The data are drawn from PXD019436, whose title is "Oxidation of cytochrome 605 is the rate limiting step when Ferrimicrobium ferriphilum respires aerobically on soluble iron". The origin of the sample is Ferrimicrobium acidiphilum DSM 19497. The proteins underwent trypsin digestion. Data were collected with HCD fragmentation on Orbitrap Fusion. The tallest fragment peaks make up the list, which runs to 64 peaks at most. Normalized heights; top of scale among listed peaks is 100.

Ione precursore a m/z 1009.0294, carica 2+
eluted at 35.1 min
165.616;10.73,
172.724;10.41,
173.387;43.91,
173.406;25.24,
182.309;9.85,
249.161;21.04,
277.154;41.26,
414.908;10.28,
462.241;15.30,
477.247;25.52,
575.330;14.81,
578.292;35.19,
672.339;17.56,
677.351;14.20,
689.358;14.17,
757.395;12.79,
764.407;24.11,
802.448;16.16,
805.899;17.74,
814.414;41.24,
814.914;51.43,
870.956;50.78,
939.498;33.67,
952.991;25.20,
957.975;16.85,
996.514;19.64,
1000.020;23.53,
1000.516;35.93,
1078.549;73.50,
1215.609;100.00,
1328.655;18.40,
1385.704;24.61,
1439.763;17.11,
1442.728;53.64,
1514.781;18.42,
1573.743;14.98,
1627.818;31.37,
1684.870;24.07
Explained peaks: 477.247: y4, 578.292: y5, 677.351: y6, 764.407: y7, 1078.549: y11, 1215.609: y12, 1385.704: y14, 1442.728: y15, 757.395: y16++, 870.956: y18++, 277.154: b2, 575.330: b5, 689.358: b7, 802.448: b8, 939.498: b9, 996.514: b10, 1439.763: b15, 1627.818: b17, 814.414: b17++, 1684.870: b18, 672.339: b7-NH3, 805.899: b17-NH3++, 249.161: a2, 1000.020: precursor-H2O++, 1000.516: precursor-NH3++, 814.914: b17++ isotope
Best match: LYINAGGIHGSGLSVTSGWK (confidence 99%)
Modifications: none
Share of listed intensity explained: 79%
Backbone bonds with an ion: 14 of 19
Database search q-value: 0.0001
Neutral mass: 2016.044 Da
Residues whose order the peaks leave open: L1-Y2, I3-N4, S11-L13, W19-K20